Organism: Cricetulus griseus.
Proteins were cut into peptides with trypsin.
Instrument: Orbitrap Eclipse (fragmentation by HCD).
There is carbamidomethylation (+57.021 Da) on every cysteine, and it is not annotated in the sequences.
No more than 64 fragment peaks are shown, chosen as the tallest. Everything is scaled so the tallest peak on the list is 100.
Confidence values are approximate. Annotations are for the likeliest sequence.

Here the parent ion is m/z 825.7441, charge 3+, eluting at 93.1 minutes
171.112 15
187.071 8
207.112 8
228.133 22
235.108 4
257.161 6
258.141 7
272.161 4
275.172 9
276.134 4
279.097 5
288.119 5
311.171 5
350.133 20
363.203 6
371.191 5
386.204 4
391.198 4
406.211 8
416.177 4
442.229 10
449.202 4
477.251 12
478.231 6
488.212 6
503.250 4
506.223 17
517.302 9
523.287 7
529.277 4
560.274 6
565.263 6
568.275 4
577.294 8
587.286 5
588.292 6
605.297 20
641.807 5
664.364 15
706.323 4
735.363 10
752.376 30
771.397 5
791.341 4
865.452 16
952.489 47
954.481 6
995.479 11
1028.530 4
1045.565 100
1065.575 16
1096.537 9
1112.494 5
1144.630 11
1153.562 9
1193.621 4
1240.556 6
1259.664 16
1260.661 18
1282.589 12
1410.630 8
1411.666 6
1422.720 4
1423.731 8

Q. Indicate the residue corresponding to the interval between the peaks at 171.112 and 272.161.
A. Gap: 101.049 | Match: threonine (T) | Residue mass: 101.048

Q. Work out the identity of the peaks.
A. y2 = 275.172, y3 = 406.211, y4 = 477.251, y5 = 605.297, y6 = 752.376, y7 = 865.452, y8 = 952.489, y9 = 1065.575, y10 = 1193.621, b2 = 171.112, b3 = 272.161, b7 = 735.363, b9 = 995.479, b10 = 1096.537, b11 = 1153.562, b12 = 1282.589, b12++ = 641.807, b13 = 1410.630, y2-H2O = 257.161, y2-NH3 = 258.141, y5-NH3 = 588.292, b4-H2O = 311.171, b11-H2O++ = 568.275, internal TGE = 288.119, internal EQI = 371.191, internal TGEQ = 416.177

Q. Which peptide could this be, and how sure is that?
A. AVTGYKDPYTGEQISLFQAMQK
Certainty: 99%
Alternative assignments: none
Likely interfering peptide: GVAYDVPNAVFLEQK [z=2] - b3 = 228.133, b4 = 391.198, b5 = 506.223, y5 = 664.364, y9 = 1045.565, y10 = 1144.630, y11 = 1259.664, y12 = 1422.720